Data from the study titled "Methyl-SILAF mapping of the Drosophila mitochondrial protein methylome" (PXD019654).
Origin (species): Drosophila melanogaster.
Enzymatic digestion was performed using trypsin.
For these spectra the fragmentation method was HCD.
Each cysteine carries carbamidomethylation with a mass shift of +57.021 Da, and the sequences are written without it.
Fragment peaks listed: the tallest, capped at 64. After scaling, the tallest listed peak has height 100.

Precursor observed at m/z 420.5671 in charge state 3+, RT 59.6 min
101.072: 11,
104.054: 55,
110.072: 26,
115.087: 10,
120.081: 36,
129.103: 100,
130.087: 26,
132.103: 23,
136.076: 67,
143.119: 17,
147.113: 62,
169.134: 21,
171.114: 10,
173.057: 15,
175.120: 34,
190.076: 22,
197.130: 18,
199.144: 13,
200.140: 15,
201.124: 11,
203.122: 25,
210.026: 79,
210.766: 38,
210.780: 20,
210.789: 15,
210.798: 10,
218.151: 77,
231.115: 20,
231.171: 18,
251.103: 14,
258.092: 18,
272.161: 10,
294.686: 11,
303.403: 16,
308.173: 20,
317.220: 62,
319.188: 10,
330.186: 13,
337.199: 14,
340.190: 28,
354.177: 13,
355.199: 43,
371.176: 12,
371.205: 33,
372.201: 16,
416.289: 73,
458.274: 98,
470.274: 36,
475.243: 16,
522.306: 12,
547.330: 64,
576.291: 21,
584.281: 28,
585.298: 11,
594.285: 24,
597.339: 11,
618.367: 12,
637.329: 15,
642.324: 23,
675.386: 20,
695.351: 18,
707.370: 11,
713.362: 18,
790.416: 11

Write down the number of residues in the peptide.
It has 13 residues.

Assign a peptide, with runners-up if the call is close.
KNAGVDGAMVVAK
Confidence: firm

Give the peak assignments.
147.113 (y1); 218.151 (y2); 317.220 (y3); 416.289 (y4); 547.330 (y5); 618.367 (y6); 675.386 (y7); 790.416 (y8); 371.205 (b4); 470.274 (b5); 585.298 (b6); 642.324 (b7); 713.362 (b8); 129.103 (y1-H2O); 130.087 (y1-NH3); 200.140 (y2-H2O); 201.124 (y2-NH3); 354.177 (b4-NH3); 695.351 (b8-H2O); 330.186 (int MVV); 104.054 (immonium M)

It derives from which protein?
Heat shock protein 60A (Hsp60A, O02649), residues 477 to 489 (other genes whose proteins hold it: 1).